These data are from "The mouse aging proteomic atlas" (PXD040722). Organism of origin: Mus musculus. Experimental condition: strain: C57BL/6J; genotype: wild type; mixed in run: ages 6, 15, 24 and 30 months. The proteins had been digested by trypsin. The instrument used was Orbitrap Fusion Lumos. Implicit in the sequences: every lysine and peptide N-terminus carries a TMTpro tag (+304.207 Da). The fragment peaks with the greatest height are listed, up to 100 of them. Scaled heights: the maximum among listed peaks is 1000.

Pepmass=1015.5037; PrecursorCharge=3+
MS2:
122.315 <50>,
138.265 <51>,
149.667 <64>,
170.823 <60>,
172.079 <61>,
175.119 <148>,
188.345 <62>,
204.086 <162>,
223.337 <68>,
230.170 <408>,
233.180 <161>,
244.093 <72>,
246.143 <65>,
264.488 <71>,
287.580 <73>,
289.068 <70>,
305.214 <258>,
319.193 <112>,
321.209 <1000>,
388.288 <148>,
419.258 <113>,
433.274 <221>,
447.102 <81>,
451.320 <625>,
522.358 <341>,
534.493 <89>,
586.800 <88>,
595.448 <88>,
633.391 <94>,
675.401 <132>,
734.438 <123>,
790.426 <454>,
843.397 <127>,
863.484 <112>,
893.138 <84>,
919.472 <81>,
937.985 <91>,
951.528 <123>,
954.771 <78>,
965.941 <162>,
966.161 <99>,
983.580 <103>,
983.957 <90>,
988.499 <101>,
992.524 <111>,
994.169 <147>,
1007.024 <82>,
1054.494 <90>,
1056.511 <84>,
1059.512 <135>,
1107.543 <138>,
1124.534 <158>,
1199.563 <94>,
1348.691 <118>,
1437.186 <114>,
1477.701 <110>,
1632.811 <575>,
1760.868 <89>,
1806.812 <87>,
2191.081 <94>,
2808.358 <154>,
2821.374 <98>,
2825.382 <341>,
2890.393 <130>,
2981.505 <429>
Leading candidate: QLEDERNSLQDQLDEEM(ox)EAK
Confidence: confident
Mods: oxidation on M17
Elemental formula: C113[13C]14H208N30[15N]4O49S
Explained intensity: 39%
Cleavages seen: 10 of 19
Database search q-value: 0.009
Source protein: Myosin-11 (Myh11, O08638)
Position in protein: 1340-1359
Order not fixed by the main ion series: L2-E3, R6-D11, L13-D14, E16-E18
Labelled peaks: 451.320 [y1], 522.358 [y2], 1056.511 [y6], 433.274 [b1], 675.401 [b3], 790.426 [b4], 919.472 [b5], 1632.811 [b11], 1760.868 [b12], 1059.512 [b15^2+], 633.391 [y3-H2O], 734.438 [y4-CH4SO], 863.484 [y5-CH4SO], 992.524 [y6-CH4SO], 1107.543 [y7-CH4SO], 1348.691 [y9-CH4SO], 2191.081 [y16-CH4SO], 586.800 [b7-NH3^2+], 994.169 [precursor-CH4SO^3+], 305.214 [cleaved tag]